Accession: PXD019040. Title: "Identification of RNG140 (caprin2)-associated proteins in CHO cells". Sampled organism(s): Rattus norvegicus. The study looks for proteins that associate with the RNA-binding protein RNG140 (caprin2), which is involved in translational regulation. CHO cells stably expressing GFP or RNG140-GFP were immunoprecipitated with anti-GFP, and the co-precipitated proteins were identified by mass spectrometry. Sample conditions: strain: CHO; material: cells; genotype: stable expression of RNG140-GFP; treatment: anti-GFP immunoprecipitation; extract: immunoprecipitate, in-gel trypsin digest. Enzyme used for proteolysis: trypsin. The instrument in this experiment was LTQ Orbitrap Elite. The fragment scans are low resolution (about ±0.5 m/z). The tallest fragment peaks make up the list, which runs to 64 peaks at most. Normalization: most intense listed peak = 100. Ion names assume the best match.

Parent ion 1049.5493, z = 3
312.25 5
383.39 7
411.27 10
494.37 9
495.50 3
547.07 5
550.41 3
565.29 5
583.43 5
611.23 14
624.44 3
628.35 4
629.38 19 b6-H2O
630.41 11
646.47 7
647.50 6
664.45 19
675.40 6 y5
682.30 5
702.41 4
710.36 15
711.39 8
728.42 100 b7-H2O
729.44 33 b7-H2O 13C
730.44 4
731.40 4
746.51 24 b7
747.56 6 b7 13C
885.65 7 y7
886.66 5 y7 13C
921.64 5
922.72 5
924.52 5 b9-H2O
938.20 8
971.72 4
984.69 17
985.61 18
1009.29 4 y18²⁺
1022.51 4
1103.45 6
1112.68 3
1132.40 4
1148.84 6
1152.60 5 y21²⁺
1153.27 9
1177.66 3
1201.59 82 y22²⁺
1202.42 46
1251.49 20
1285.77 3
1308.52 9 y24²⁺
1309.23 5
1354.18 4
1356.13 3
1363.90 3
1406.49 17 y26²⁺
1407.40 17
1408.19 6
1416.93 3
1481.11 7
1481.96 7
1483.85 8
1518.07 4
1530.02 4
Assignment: SM(+15.99)TPVDVPVTSPAAAILPVHVYPLPQQM(+15.99)R
Assignment confidence: high
Elemental formula: C141H228N36O41S2; Monoisotopic mass: 3145.6304 Da; Error: -1.4 ppm; Share of listed intensity explained: 45%; Neutral mass: 3145.626 Da; Stretches of unproven order: S1-T3, P4-V5, D6-V7, V9-S11, P12-Y22, P23-L24, P25-R29